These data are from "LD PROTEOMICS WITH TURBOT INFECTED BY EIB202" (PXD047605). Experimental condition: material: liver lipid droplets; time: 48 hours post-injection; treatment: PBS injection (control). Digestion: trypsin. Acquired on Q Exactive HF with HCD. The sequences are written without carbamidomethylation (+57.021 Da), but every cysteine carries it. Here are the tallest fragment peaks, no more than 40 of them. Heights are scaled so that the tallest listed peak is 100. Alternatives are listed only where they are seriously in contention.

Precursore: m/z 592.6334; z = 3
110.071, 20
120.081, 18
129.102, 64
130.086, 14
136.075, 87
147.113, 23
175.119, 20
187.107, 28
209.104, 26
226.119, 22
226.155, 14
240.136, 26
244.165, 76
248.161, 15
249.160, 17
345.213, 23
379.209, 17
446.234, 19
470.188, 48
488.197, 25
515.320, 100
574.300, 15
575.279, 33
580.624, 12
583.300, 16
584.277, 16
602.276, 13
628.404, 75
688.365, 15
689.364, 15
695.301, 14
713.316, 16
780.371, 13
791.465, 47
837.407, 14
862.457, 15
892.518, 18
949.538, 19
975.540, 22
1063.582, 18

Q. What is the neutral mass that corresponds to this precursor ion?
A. Multiplying (m/z − 1.00728) by 3 gives a neutral mass of 1774.878 Da.

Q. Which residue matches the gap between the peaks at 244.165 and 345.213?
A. Observed 101.048, residue mass 101.048, matched to threonine (T).

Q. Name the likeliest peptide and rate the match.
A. EKDDPQNGTYIGLTPK - firm, 99%

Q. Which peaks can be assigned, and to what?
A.
  147.113 y1
  244.165 y2
  345.213 y3
  515.320 y5
  628.404 y6
  791.465 y7
  892.518 y8
  949.538 y9
  1063.582 y10
  488.197 b4
  713.316 b6
  129.102 y1-H2O
  130.086 y1-NH3
  226.155 y2-H2O
  249.160 y5-H2O^2+
  240.136 b2-H2O
  470.188 b4-H2O
  695.301 b6-H2O
  226.119 internal-PQ
  136.075 imm. Y

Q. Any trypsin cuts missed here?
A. Missed cleavage count: 1; located after K2.

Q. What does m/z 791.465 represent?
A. m/z 791.465 = y7; the last 7 residues (YIGLTPK), charge 1+.

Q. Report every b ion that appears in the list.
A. b4 and b6.